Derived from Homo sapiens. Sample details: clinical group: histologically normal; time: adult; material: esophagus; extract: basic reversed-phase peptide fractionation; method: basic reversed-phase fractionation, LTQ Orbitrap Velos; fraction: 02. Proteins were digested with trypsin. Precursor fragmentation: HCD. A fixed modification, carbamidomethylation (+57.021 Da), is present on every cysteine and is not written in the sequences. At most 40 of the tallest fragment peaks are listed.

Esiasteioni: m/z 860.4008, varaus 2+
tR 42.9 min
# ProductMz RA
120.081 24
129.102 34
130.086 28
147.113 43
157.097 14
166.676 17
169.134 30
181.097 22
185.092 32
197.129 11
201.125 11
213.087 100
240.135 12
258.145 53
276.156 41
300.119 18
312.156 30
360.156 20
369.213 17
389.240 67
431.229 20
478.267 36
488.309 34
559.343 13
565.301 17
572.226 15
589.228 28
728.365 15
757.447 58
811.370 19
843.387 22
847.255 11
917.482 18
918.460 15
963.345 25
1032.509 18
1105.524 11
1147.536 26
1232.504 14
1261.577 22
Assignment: VPDFNDN(deam)CPTAVLEK
Certainty: 0.99
Formula: C74H114N18O27S
Mass error: +2.8 ppm
Share of listed intensity explained: 73%
Protein's organism: Homo sapiens
Measured neutral mass: 1718.787 Da
Ion assignments:
F immonium 120.081
y1-H2O 129.102
y1-NH3 130.086
y1 147.113
a2 169.134
int. PD-CO 185.092
b2 197.129
int. PD 213.087
y2-H2O 258.145
y2 276.156
b3 312.156
int. PDF 360.156
int. PTAV 369.213
y3 389.240
y4 488.309
y5 559.343
int. PDFND 589.228
y7 757.447
y8 917.482
b8 963.345
y9 1032.509
y10 1147.536
y11 1261.577